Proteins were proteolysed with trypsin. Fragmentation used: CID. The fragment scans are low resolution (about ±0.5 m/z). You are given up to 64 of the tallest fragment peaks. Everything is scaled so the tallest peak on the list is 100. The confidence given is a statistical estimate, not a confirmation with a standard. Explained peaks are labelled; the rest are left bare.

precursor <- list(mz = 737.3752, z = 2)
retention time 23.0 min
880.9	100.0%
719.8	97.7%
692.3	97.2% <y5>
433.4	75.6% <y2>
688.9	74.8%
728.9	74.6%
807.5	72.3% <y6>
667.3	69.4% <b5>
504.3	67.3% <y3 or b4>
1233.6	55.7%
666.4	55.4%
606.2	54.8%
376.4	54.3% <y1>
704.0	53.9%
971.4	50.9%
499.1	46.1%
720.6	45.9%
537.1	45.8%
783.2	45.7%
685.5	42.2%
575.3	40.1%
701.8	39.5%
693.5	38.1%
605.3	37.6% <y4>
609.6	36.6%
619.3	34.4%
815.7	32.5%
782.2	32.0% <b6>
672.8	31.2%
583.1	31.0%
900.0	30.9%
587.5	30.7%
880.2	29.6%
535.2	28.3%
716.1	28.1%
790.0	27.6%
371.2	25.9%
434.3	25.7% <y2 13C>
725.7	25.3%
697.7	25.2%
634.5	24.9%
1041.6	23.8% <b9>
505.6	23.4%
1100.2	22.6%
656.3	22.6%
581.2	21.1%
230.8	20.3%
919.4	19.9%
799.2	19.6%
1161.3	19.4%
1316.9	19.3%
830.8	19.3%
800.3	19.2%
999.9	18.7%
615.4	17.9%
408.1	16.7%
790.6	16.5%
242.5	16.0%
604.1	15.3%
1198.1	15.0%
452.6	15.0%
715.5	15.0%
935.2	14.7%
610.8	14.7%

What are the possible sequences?
LQDFYDSTAGK[+229.1629], probability 99%

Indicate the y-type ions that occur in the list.
y1, y2, y4, y5 and y6.